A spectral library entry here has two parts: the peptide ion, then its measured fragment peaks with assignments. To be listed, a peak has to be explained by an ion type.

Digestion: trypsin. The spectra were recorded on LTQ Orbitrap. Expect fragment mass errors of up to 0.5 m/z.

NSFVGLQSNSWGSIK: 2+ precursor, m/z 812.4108
1176.35:999 <y11>
803.45:753 <prec-H2O^2>
878.31:656 <y8>
1177.44:642 <y11 isotope>
1006.30:573 <y9>
349.00:482 <b3>
712.03:422 <y13^2>
1007.30:371 <y9 isotope>
746.17:359 <b7>
1275.36:328 <y12>
791.28:294 <y7>
879.42:281 <y8 isotope>
448.00:280 <b4>
404.19:242 <y4>
1276.48:220 <y12 isotope>
600.19:215 <b6-H2O>
618.20:190 <b6>
1220.20:179 <b11>
590.32:175 <y5 or a6>
347.09:166 <y3>
1119.38:156 <y10>
1203.30:133 <b11-NH3>
989.28:127 <y9-NH3>
1120.46:122 <y10 isotope>
747.07:118 <b7 isotope>
833.31:103 <b8>
947.18:101 <b9>
1034.23:99 <b10>
1202.28:97 <b11-H2O>
350.14:93 <b3 isotope>
619.27:92 <b6 isotope>
728.16:87 <b7-H2O>
792.37:81 <y7 isotope>
988.26:66 <y9-H2O>
1221.28:63 <b11 isotope>
331.07:61 <b3-H2O>
Confidence: almost certain

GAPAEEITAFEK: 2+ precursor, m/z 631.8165
568.14:999 <y10^2>
622.51:94 <prec-H2O^2>
769.30:70 <b8>
494.32:64 <y4>
595.31:53 <y5>
423.34:52 <y3>
668.37:38 <b7>
840.42:37 <b9>
966.53:30 <y8>
837.55:30 <y7>
708.43:28 <y6>
841.39:20 <b9 isotope>
987.39:20 <b10>
770.40:19 <b8 isotope>
669.37:16 <b7 isotope>
838.57:15 <y7 isotope>
988.51:14 <b10 isotope>
596.37:14 <y5 isotope>
495.36:13 <y4 isotope>
Confidence: almost certain

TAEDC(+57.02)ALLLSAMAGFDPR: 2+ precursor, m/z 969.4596
591.18:999 <y5>
951.37:975 <y9>
387.13:578 <y3>
662.22:485 <y6>
874.17:467 <b8>
933.33:438 <y9-H2O>
864.31:419 <y8>
793.27:368 <y7>
272.05:254 <y2>
960.32:241 <prec-H2O^2>
592.17:233 <y5 isotope>
875.09:207 <b8 isotope>
1145.34:184 <b11>
865.39:177 <y8 isotope>
Confidence: almost certain

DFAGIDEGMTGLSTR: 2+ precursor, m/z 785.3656
1066.36:999 <y10>
776.49:724 <prec-H2O^2>
634.26:623 <y6>
363.18:562 <y3>
822.27:467 <y8>
533.30:431 <y5>
1067.34:410 <y10 isotope>
654.19:340 <y13^2>
951.28:327 <y9>
504.06:312 <b5>
618.94:269 <y12^2 or b6>
476.16:247 <y4 or a5>
748.23:236 <b7>
936.13:214 <b9>
765.28:201 <y7>
1236.32:187 <y12>
1094.15:153 <b11>
823.33:145 <y8 isotope>
1294.27:135 <b13>
391.02:112 <b4>
1237.41:105 <y12 isotope>
1179.31:93 <y11>
Confidence: almost certain

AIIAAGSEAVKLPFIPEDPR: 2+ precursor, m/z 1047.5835
1823.52:999 <b18 isotope>
1822.52:919 <b18>
970.31:196 <y8>
1124.30:169 <b12>
613.26:143 <y5>
1125.35:118 <b12 isotope>
971.31:111 <y8 isotope>
1481.48:106 <b15>
883.17:88 <b10>
1482.46:86 <b15 isotope>
1083.46:50 <y9>
784.13:48 <b9>
1106.52:42 <b12-H2O>
614.33:37 <y5 isotope>
1211.41:37 <y10>
884.04:31 <b10 isotope>
1381.57:26 <y12>
1212.58:26 <y10 isotope>
726.25:22 <y6>
1382.58:17 <y12 isotope>
785.19:16 <b9 isotope>
Confidence: almost certain

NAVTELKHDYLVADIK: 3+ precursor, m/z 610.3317
785.22:999 <b14^2>
773.09:598 <y13^2>
260.11:275 <y2>
822.26:223 <y14^2>
756.40:145 <b7>
285.11:65 <b3>
504.81:59 <b9^2>
601.23:52 <y10^2>
586.34:47 <b10^2>
545.32:44 <y5>
757.22:32 <b7 isotope>
Confidence: almost certain